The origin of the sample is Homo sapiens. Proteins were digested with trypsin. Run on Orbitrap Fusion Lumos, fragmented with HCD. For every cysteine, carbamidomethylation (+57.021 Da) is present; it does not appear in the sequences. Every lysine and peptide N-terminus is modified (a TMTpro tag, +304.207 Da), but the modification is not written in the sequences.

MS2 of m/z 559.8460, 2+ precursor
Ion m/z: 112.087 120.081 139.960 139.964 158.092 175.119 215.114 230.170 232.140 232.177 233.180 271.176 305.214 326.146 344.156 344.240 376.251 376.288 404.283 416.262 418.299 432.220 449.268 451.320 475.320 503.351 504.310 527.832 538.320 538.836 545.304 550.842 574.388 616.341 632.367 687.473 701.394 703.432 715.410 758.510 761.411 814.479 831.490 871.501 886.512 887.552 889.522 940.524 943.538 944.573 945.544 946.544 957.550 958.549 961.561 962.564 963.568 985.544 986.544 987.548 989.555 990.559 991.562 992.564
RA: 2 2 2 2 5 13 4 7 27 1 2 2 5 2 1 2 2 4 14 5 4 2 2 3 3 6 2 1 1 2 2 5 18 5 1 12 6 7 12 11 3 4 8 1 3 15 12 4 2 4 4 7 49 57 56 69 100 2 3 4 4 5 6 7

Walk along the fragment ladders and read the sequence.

The precursor ion at m/z 559.8460 carries charge 2+, so its neutral mass is 1117.677 Da.

y ions: C-terminus first, starting mass water plus a proton (19.018):
y1 175.119: +156.101 = R
y2 232.140: +57.021 = G
y4 432.220: +200.080 = a gap that could be A + E
y5 545.304: +113.084 = L/I
y6 616.341: +71.037 = A
y7 715.410: +99.069 = V
Spacing between the final y ion and MH+: 403.27 = V with the terminal +304.21

b series (read from the N-terminus; start 1.007, a proton):
b1 404.283: +403.276 = V with the terminal +304.21
b2 503.351: +99.068 = V
b3 574.388: +71.037 = A
b4 687.473: +113.085 = L/I
b5 758.510: +71.037 = A
b6 887.552: +129.042 = E
b7 944.573: +57.021 = G
From the end of the b ladder to the whole peptide (MH+, less water): 156.10 = R

The match is the peptide VVALAEGR. Its calculated mass is 1117.678 Da. Note that the steps do not separate L from I.

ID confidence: almost certain
Assignments: 175.119 [y1], 232.140 [y2], 432.220 [y4], 545.304 [y5], 616.341 [y6], 715.410 [y7], 404.283 [b1], 503.351 [b2], 574.388 [b3], 687.473 [b4], 758.510 [b5], 887.552 [b6], 944.573 [b7], 158.092 [y1-NH3], 215.114 [y2-NH3], 344.156 [y3-NH3], 376.288 [a1], 550.842 [parent-H2O++], 112.087 [imm. R-NH3], 305.214 [tag ion]